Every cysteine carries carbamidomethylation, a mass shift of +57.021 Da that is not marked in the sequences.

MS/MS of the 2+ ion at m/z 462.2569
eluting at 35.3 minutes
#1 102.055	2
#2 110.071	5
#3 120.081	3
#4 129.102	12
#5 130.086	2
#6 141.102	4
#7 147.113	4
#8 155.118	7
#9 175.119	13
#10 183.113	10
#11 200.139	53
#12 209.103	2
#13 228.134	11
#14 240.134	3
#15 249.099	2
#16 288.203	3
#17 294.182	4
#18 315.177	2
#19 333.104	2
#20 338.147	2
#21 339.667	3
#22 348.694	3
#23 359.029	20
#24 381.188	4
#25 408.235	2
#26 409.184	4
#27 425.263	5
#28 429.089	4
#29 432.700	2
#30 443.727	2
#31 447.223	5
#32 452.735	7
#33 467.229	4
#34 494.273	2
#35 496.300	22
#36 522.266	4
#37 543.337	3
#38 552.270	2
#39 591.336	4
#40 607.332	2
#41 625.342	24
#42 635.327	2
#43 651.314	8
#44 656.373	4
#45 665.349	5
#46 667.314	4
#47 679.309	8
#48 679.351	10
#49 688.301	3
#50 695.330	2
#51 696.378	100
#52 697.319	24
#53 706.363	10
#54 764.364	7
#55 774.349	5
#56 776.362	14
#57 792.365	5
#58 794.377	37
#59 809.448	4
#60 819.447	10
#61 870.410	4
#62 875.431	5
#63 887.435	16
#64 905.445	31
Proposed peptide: NIAEAHLR
Confidence: confident
Competing matches: n/a
Modifications: none; Chemical formula: C39H66N14O12; Calculated mass: 922.4985 Da; Mass error: +0.8 ppm; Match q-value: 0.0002; Protein match: Glutamine synthetase (g.12758, A0A1B6FKB6); Residues: 205-212; Measured neutral mass: 922.499 Da; Order not shown by the fragments: N1-I2
Fragment assignments:
  696.38 y6
  200.14 a2
  625.34 y5
  496.30 y4
  175.12 y1
  228.13 b2
  679.35 y6-NH3
  425.26 y3
  110.07 imm(H)
  409.18 internal-AEAH
  288.20 y2
  348.69 y6²⁺
  408.24 y3-NH3
  607.33 y5-H2O
  209.10 internal-AH
  338.15 internal-EAH
  102.06 imm(E)

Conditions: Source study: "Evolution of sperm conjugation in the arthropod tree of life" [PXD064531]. Experimental condition: organism: Cuerna striata; material: spermatostyles (pooled from several males); extract: SDS-PAGE gel slice, in-gel tryptic digest; fraction: gel slice 3. The digestion used trypsin. Mass spectrometer used: Orbitrap Fusion Lumos.